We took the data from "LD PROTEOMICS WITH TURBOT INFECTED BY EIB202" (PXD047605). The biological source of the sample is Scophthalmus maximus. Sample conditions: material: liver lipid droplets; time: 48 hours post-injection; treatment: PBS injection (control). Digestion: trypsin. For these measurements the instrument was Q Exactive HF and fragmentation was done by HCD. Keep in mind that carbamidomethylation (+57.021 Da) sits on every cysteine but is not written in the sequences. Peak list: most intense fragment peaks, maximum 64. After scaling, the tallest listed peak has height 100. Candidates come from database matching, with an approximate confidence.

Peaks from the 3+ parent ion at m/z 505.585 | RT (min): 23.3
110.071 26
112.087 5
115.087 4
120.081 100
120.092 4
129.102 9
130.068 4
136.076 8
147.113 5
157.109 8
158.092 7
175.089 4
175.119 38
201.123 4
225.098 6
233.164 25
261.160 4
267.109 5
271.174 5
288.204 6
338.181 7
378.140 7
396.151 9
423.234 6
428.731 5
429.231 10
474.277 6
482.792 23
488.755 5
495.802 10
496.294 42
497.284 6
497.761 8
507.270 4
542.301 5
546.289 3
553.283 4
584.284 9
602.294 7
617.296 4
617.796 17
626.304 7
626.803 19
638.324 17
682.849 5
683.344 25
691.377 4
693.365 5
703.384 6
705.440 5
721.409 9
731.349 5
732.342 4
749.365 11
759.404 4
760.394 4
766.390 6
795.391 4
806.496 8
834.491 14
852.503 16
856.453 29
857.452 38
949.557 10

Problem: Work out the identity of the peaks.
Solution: 175.119 = y1 +R | 423.234 = y3 +TF | 638.324 = y5 +SQ | 766.390 = y6 +Q | 225.098 = b2 +SH | 338.181 = b3 +I | 602.294 = b5 +YT | 749.365 = b6 +F | 157.109 = y1-18 | 158.092 = y1-17 | 584.284 = b5-18 | 731.349 = b6-18 | 110.071 = immonium H | 112.087 = immonium R-17 | 120.081 = immonium F | 136.076 = immonium Y

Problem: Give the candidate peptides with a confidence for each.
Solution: SHIYTFQSQTFR
Estimated confidence: 0.99